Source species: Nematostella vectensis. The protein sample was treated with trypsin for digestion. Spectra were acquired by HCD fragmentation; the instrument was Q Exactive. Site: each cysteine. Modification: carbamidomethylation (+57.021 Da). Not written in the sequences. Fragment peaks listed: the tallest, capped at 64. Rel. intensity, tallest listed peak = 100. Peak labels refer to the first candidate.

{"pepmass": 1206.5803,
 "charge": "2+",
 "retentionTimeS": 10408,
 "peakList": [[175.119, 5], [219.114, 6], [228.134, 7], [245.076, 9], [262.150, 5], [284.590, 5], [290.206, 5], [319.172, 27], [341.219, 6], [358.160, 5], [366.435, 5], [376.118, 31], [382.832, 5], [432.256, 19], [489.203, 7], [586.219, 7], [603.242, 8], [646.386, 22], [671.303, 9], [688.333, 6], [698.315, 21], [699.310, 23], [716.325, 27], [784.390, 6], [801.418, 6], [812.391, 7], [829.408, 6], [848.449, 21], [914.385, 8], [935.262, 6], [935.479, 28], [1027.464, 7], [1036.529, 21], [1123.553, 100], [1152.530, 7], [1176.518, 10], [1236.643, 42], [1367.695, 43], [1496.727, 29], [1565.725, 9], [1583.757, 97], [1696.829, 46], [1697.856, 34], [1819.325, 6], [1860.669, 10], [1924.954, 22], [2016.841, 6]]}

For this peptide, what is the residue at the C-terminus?
That is arginine (R).

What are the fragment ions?
175.119 y1, 262.150 y2, 319.172 y3, 432.256 y4, 646.386 y6, 848.449 y8, 935.479 y9, 1036.529 y10, 1123.553 y11, 1236.643 y12, 1367.695 y13, 1496.727 y14, 1583.757 y15, 1696.829 y16, 245.076 b2, 376.118 b3, 489.203 b4, 603.242 b5, 716.325 b6, 829.408 b7, 1176.518 b10, 1565.725 y15-H2O, 586.219 b5-NH3, 698.315 b6-H2O, 699.310 b6-NH3, 812.391 b7-NH3, 1027.464 b9-H2O, 688.333 a6, 801.418 a7, 228.134 internal-IN, 341.219 internal-INL

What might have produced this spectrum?
1. EDMINLLSEMISTSSDTILGSR	0.99

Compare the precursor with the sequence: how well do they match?
-4.1 ppm, based on a calculated m/z of 1206.5853.

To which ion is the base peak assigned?
For m/z 1123.553, the assignment is y11: the last 11 residues (STSSDTILGSR), charge 1+.

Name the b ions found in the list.
b2, b3, b4, b5, b6, b7 and b10.

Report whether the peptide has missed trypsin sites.
Missed sites: 0.